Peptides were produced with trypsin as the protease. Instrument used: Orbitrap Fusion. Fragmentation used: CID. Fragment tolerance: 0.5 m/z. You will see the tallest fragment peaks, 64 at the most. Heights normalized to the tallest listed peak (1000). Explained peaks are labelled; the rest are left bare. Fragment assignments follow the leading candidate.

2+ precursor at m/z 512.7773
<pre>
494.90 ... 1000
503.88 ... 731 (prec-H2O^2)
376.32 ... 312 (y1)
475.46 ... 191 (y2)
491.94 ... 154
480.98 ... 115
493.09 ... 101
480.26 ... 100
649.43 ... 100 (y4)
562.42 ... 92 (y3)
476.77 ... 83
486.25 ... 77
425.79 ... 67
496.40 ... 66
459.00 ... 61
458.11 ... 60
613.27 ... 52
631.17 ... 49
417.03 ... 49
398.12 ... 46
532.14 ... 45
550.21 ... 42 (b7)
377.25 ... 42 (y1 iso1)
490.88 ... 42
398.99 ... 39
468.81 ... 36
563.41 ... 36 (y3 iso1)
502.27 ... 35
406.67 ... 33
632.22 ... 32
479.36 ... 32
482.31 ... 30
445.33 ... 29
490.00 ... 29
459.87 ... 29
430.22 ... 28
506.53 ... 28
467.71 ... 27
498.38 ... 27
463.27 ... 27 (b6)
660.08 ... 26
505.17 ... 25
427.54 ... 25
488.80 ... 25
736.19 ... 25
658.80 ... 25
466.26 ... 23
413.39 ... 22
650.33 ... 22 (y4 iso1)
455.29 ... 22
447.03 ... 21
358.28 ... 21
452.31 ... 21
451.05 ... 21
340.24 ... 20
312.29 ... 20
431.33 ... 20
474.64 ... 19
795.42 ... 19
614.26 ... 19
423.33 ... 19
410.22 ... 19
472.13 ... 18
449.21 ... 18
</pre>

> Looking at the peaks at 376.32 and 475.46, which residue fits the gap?
The two peaks differ by 99.14; this matches valine (V), residue mass 99.07.

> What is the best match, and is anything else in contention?
SSGGSSSVK(tmt), 99%

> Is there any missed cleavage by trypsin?
Zero.

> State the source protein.
Keratin, type II cytoskeletal 1 (KRT1, P04264, Homo sapiens), residues 625 to 633.